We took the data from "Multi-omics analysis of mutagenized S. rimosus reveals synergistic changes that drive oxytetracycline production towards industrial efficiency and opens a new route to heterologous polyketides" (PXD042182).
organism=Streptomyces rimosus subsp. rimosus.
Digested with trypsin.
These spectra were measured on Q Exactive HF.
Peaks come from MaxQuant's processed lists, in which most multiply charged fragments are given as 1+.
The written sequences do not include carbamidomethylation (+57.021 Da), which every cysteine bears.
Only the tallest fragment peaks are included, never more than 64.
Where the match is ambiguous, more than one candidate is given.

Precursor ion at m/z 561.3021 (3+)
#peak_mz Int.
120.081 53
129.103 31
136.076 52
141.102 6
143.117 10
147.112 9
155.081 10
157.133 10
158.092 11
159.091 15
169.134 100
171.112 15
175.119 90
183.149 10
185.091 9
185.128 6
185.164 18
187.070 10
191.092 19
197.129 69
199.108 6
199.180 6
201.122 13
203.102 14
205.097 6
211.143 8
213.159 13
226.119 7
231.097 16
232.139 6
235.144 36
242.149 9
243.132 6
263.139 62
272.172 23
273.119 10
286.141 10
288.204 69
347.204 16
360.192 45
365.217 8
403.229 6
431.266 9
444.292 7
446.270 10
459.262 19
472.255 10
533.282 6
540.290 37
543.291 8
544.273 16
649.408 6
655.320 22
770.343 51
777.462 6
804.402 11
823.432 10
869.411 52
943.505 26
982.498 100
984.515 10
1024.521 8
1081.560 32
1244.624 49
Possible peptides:
  AGIPVYVLVDDHDLR 99%
PTMs: none | Precursor error: +0.6 ppm | Intensity explained: 44% | Bonds covered: 11 of 14 | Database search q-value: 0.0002 | Protein: Putative restriction endonuclease domain-containing protein (SRIMR7_11595, A0ABY3YZQ6) | Location: 153-167 | Measured neutral mass: 1680.884 Da | Order taken from the database: A1-I3, P4-V5
Ions assigned:
982.498 → y8
175.119 → y1
288.204 → y2
869.411 → y7
136.076 → immonium Y
770.343 → y6
1244.624 → y10
360.192 → internal PVY
540.290 → y4
1081.560 → y9
655.320 → y5
459.262 → internal PVYV
158.092 → y1-NH3
242.149 → b3
403.229 → y3